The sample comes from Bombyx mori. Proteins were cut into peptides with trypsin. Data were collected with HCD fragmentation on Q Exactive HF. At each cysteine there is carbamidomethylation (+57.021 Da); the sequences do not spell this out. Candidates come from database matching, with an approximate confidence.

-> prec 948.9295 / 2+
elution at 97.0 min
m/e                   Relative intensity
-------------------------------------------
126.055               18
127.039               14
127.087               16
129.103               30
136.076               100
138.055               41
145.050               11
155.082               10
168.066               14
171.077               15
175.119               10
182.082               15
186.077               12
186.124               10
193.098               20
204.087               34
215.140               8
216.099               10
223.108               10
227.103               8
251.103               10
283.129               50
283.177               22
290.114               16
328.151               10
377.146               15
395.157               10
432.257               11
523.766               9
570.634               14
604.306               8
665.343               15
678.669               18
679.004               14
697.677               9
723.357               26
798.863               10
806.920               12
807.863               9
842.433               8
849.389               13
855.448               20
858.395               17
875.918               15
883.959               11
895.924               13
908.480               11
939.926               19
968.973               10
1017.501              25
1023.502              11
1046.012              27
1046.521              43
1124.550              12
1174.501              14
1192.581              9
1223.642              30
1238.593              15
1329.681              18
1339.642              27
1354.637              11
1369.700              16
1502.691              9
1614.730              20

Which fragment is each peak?
y1+ +Y 182.082; y2+ +T 283.129; y6+ 723.357; y8+ +GK 908.480; y9+ +D 1023.502; y10+ +T 1124.550; y11+ +N 1238.593; y12+ +T 1339.642; y13+ +Y 1502.691; b4+ 395.157; b11+ 1174.501; b15+ 1614.730; b15++ 807.863; b16++ +T 858.395; b3-H2O+ 290.114; b4-H2O+ 377.146; b15-H2O++ 798.863; b16-H2O++ 849.389; prec-H2O++ 939.926; GKP internal 283.177; PET internal 328.151; imm. Y 136.076

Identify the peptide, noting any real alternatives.
1) GSYSYTNTDGKPETITY	secure

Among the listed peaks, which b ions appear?
b4, b11, b15 and b16.

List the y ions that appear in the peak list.
y1, y2, y6, y8, y9, y10, y11, y12 and y13.